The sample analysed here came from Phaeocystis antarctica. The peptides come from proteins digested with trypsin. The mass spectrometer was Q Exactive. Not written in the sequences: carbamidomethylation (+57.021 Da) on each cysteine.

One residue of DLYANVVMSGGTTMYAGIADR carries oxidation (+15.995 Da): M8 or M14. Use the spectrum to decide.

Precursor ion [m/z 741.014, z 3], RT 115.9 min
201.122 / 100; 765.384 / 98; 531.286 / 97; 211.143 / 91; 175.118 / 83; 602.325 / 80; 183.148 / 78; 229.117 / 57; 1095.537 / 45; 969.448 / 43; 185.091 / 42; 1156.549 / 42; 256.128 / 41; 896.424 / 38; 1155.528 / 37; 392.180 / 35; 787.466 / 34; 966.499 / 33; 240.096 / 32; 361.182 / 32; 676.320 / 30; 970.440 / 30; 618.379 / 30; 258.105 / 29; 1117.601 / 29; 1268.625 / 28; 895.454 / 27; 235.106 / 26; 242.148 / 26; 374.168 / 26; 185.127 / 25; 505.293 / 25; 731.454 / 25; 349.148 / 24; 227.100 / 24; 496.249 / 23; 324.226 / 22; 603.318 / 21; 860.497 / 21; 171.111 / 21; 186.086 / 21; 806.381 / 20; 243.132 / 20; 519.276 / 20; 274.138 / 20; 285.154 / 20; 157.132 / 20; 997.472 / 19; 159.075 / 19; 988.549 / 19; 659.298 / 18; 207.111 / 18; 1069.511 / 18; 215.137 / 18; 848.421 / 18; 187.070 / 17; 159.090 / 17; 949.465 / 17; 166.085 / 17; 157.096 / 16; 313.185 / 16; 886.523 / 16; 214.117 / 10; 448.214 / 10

The signal assigned to y8 at 896.424 and y9 at 997.472 is compatible with M8 and not with M14. Site = M8; peptide = DLYANVVM[+15.9949]SGGTTMYAGIADR.

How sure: 99%
Ions assigned:
m/z 175.12: y1
m/z 361.18: y3
m/z 531.29: y5
m/z 602.33: y6
m/z 765.38: y7
m/z 896.42: y8
m/z 997.47: y9
m/z 229.12: b2
m/z 392.18: b3
m/z 676.32: b6
m/z 374.17: b3-H2O
m/z 659.30: b6-NH3
m/z 201.12: a2
m/z 242.15: int(AGI)
m/z 285.15: int(ANV)
m/z 313.19: int(NVV)
m/z 349.15: int(YAN)
m/z 448.21: int(YANV)